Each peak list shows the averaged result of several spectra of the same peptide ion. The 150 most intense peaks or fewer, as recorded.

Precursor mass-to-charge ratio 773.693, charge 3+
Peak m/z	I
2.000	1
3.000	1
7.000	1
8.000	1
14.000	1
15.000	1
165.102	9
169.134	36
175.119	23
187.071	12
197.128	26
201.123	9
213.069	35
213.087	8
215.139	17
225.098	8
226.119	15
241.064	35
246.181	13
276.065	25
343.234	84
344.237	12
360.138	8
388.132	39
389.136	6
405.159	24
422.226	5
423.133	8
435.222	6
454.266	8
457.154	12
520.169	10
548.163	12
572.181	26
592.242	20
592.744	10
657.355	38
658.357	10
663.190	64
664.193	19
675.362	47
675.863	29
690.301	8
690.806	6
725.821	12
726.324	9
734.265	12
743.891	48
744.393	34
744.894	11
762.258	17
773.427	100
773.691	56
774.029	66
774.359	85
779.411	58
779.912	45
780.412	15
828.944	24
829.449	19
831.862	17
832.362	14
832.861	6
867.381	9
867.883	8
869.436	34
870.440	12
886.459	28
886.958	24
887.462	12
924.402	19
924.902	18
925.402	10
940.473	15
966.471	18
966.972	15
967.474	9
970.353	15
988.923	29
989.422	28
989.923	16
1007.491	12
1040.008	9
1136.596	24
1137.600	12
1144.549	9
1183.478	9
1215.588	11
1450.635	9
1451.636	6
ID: C[+39.9949]PFC[+57.0215]DVAHGRPVAPDANEPVK (firm)
Modifications: cyclised carbamidomethylation on C1 and carbamidomethylation on C4; Source protein: Lipoyl synthase (lipA, P60716); Residues: 98-118; Protein's organism: Escherichia coli
Peak assignments: 169.134 -> internal PV-CO; 187.071 -> internal DA; 197.128 -> internal PV; 213.069 -> a2; 213.087 -> internal PD; 241.064 -> b2; 246.181 -> y2; 276.065 -> internal C[+57.0215]D; 343.234 -> y3; 344.237 -> y3 13C; 360.138 -> a3; 388.132 -> b3; 389.136 -> b3 13C; 405.159 -> internal PFC[+57.0215]; 422.226 -> internal AHGR; 423.133 -> internal FC[+57.0215]D; 435.222 -> y8^2; 454.266 -> y4-H2O; 520.169 -> a4; 548.163 -> b4; 592.242 -> b10^2; 592.744 -> b10^2 13C; 657.355 -> y6; 658.357 -> y6 13C; 663.190 -> b5; 664.193 -> b5 13C; 675.362 -> y13^2; 675.863 -> y13^2 13C; 690.301 -> b12^2; 690.806 -> b12^2 13C; 725.821 -> b13^2; 726.324 -> b13^2 13C; 734.265 -> a6; 743.891 -> y14^2; 744.393 -> y14^2 13C; 744.894 -> y14^2 13C2; 762.258 -> b6; 773.691 -> prec^3; 774.029 -> prec^3 13C; 774.359 -> prec^3 13C2; 779.411 -> y15^2; 779.912 -> y15^2 13C; 780.412 -> y15^2 13C2; 828.944 -> y16^2; 829.449 -> y16^2 13C; 831.862 -> b15^2; 832.362 -> b15^2 13C; 832.861 -> b15^2 13C2; 867.381 -> b16^2; 867.883 -> b16^2 13C; 869.436 -> y8; 870.440 -> y8 13C; 886.459 -> y17^2; 886.958 -> y17^2 13C; 887.462 -> y17^2 13C2; 924.402 -> b17^2; 924.902 -> b17^2 13C; 925.402 -> b17^2 13C2; 940.473 -> y9; 966.471 -> y18^2; 966.972 -> y18^2 13C; 967.474 -> y18^2 13C2; 970.353 -> b8; 988.923 -> b18^2; 989.422 -> b18^2 13C; 989.923 -> b18^2 13C2; 1040.008 -> y19^2; 1136.596 -> y11; 1137.600 -> y11 13C; 1183.478 -> b10; 1450.635 -> b13; 1451.636 -> b13 13C

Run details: The sample was prepared from Escherichia coli. MS/MS fragmentation: HCD.